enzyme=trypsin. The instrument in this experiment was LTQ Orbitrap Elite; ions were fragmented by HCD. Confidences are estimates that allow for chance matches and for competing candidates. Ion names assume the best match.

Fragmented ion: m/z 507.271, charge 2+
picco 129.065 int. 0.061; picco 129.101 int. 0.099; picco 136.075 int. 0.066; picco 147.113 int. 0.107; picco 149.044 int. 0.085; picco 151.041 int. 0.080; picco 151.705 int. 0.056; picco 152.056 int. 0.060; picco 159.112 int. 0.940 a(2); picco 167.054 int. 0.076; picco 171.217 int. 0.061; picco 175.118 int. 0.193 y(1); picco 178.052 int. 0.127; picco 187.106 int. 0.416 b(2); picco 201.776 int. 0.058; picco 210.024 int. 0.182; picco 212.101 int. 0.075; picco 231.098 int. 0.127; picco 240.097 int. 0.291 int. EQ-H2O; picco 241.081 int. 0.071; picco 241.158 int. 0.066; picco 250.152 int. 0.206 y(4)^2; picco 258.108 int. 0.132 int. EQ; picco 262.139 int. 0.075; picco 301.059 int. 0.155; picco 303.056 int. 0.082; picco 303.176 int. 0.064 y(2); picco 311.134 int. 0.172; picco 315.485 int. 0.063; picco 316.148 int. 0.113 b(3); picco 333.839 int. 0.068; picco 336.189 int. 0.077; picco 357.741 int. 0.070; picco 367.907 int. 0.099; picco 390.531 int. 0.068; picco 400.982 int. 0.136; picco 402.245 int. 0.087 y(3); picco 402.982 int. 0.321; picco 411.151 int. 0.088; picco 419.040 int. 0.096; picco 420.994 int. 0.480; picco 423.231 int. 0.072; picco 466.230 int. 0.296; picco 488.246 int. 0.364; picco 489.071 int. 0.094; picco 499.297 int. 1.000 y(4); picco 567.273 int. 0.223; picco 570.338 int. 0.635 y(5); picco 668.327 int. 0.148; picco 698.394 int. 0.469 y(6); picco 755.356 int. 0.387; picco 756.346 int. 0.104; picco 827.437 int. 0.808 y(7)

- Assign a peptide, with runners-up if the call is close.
  #1 SVEQAPVQR [0.99]

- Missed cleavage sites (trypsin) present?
  No missed sites.

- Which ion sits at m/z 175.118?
  The annotation at m/z 175.118 is y(1), which stands for the last residue (R), charge 1+.